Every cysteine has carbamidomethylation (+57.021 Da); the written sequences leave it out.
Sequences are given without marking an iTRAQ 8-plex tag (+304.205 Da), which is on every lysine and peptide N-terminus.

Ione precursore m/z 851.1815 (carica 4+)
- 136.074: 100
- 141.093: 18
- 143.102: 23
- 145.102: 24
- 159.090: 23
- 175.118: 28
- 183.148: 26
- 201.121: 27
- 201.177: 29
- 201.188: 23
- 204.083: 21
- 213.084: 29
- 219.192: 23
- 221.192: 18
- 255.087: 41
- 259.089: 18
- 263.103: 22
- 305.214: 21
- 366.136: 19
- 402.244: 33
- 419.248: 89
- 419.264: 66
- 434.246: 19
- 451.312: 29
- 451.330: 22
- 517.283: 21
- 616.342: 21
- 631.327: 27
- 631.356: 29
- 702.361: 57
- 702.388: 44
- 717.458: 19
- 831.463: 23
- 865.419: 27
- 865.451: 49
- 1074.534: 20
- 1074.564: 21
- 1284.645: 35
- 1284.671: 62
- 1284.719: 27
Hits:
1. NPDAYLSYDLFDANLTPLGWSQVDNLR (probable, 90%)
Formula: C147[13C]7H229N38[15N]O48
Calculated monoisotopic mass: 3400.6882 Da
Error: +2.5 ppm
Matched intensity: 47%
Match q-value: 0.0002
Order not fixed by the main ion series: P2-D3, L6-T16, P17-L18, G19-Q22, N25-L26
Marked peaks: 136.074 is Imm-Y, 419.248 is b1, 1284.671 is y11, 702.361 is b4, 865.451 is b5, 402.244 is y3, 175.118 is y1, 631.327 is b3, 201.121 is internal-LS, 159.090 is Imm-W, 263.103 is internal-FD, 305.214 is cleaved tag, 616.342 is y5, 517.283 is y4, 1074.534 is y9

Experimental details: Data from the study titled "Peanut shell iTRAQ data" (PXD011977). Sampled organism(s): Arachis hypogaea. The protease here was trypsin. Analysis was carried out on TripleTOF 5600.